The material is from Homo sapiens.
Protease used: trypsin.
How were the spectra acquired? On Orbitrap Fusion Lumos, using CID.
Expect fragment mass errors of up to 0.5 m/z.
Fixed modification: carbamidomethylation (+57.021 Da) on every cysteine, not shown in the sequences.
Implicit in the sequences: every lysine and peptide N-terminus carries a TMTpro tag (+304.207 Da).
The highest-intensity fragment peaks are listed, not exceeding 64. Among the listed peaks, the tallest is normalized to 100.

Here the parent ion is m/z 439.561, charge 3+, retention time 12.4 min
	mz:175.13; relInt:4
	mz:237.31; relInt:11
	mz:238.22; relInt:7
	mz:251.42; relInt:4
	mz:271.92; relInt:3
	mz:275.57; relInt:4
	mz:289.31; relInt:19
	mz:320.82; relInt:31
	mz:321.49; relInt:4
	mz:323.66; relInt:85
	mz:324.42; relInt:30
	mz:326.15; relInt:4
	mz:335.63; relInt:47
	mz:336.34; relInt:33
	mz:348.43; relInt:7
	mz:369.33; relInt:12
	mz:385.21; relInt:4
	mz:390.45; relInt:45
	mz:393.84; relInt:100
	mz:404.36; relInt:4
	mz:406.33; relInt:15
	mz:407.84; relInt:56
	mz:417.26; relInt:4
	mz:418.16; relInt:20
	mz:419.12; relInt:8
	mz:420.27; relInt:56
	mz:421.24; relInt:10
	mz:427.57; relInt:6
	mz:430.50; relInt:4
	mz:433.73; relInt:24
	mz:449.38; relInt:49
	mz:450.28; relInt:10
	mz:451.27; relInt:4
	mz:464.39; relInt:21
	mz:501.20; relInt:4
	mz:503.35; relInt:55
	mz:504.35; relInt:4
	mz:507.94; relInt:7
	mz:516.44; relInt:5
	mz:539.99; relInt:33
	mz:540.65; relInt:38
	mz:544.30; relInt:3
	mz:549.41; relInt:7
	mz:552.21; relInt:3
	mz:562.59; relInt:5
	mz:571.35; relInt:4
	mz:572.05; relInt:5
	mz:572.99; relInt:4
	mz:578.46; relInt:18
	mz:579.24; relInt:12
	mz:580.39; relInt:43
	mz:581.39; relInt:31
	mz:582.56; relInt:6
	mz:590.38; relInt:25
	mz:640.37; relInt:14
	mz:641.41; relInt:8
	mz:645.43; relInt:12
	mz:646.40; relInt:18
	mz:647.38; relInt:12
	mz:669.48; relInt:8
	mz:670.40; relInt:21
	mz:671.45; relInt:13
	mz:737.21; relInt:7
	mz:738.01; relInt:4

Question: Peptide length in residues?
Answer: Residues: 8.

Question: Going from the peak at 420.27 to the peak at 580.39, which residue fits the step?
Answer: Gap: 160.12 | Match: cysteine (C) with carbamidomethylation | Residue mass: 160.03

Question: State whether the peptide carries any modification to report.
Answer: No, there is none to report.

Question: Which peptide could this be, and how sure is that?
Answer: DCPHISQR (99%)

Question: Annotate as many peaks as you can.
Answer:
| m/z | ion |
|---|---|
| 420.27 | b1 |
| 407.84 | b4 2+ |
| 503.35 | y4 |
| 449.38 | y7 2+ |
| 390.45 | y3 |
| 580.39 | b2 |
| 320.82 | y5 2+ |
| 433.73 | precursor-H2O 3+ |
| 464.39 | b5 2+ |
| 640.37 | y5 |
| 369.33 | y6 2+ |
| 421.24 | b1 iso1 |
| 641.41 | y5 iso1 |
| 507.94 | b6 2+ |
| 504.35 | y4 iso1 |
| 175.13 | y1 |

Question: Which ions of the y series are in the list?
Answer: y1, y3, y4, y5, y6 and y7.

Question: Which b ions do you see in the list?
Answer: b1, b2, b4, b5 and b6.

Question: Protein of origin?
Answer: Polymerase delta-interacting protein 2 (POLDIP2, Q9Y2S7), residues 142 to 149.

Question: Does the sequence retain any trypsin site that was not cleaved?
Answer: None present.